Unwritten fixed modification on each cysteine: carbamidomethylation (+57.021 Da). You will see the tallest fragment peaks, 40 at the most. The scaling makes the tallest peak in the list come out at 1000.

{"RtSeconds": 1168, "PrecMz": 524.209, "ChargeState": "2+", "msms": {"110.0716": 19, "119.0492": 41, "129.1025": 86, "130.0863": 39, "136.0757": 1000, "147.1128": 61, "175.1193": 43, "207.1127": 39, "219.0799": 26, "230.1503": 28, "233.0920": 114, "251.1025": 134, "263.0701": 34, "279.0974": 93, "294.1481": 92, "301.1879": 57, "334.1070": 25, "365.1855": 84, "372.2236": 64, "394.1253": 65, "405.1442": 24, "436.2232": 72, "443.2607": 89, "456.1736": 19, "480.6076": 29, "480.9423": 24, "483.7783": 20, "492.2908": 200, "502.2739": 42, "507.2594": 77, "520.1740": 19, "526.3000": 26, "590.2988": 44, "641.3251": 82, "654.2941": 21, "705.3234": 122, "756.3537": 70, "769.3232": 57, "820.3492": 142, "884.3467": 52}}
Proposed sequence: YDDM(+15.99)AAAM(+15.99)K
Probability: 0.99
Calculated monoisotopic mass: 1046.4049 Da
Intensity explained: 77%
Bonds covered: 8 of 8
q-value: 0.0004
Neutral mass: 1046.403 Da
Peak annotations:
* 129.10 = y1-18
* 130.09 = y1-17
* 136.08 = immonium Y
* 147.11 = y1
* 219.08 = internal-M(+15.99)A
* 230.15 = y2-64
* 251.10 = a2
* 263.07 = internal-DM(+15.99)
* 279.10 = b2
* 294.15 = y2
* 301.19 = y3-64
* 334.11 = internal-DM(+15.99)A
* 365.19 = y3
* 372.22 = y4-64
* 394.13 = b3
* 405.14 = internal-DM(+15.99)AA
* 436.22 = y4
* 443.26 = y5-64
* 507.26 = y5
* 590.30 = y6-64
* 654.29 = y6
* 705.32 = y7-64
* 769.32 = y7
* 820.35 = y8-64
* 884.35 = y8

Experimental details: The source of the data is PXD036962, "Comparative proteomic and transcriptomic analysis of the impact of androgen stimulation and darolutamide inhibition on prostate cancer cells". The sample derives from Homo sapiens. Recorded for this sample: strain: VCaP; material: prostate cancer cell line. Proteins were digested with trypsin. The spectra come from Q Exactive Plus, and fragmentation was by HCD.